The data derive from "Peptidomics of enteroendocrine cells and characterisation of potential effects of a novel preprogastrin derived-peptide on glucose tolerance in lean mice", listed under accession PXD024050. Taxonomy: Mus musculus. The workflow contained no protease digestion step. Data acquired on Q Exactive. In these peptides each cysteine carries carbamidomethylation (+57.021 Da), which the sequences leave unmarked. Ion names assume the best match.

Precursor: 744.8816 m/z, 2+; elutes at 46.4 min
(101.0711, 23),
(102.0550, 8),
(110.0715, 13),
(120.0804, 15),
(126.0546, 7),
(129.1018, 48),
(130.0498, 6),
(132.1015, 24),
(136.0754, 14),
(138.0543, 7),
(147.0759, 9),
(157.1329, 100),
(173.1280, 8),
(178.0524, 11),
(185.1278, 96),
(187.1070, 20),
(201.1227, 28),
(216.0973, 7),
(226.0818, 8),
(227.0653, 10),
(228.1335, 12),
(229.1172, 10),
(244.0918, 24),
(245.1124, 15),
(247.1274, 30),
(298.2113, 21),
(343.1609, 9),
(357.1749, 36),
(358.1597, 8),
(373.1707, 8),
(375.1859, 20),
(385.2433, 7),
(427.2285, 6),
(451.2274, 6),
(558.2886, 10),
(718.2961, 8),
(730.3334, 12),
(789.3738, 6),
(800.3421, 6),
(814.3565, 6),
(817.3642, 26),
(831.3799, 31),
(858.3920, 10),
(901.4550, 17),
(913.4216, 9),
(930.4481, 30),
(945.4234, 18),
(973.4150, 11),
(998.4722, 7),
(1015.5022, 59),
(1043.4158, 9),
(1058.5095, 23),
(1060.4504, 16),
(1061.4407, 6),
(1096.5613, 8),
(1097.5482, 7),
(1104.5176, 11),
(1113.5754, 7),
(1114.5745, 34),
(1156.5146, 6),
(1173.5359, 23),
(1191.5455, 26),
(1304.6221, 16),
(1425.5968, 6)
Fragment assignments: 132.1015 is y(1) | 247.1274 is y(2) | 375.1859 is y(3) | 1104.5176 is y(10) | 1191.5455 is y(11) | 1304.6221 is y(12) | 185.1278 is b(2) | 298.2113 is b(3) | 385.2433 is b(4) | 901.4550 is b(9) | 1015.5022 is b(10) | 1114.5745 is b(11) | 229.1172 is y(2)-H2O | 357.1749 is y(3)-H2O | 358.1597 is y(3)-NH3 | 1173.5359 is y(11)-H2O | 998.4722 is b(10)-NH3 | 1096.5613 is b(11)-H2O | 1097.5482 is b(11)-NH3 | 157.1329 is a(2) | 173.1280 is internal LS-CO | 201.1227 is internal LS | 216.0973 is internal EN-CO | 226.0818 is internal EN-H2O | 228.1335 is internal VQ | 244.0918 is internal EN | 343.1609 is internal ENV | 373.1707 is internal LSGD | 101.0711 is immonium Q | 102.0550 is immonium E
Rank 1: AILSGDKSENVQDL (firm, 99%)
Mods: none | Bond coverage: 8 of 13 | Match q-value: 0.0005 | Source protein: Heat shock cognate 71 kDa protein (Hspa8, P63017) | Position in protein: 378-391 | Organism: Mus musculus | Order not fixed by the main ion series: A1-I2, G5-E9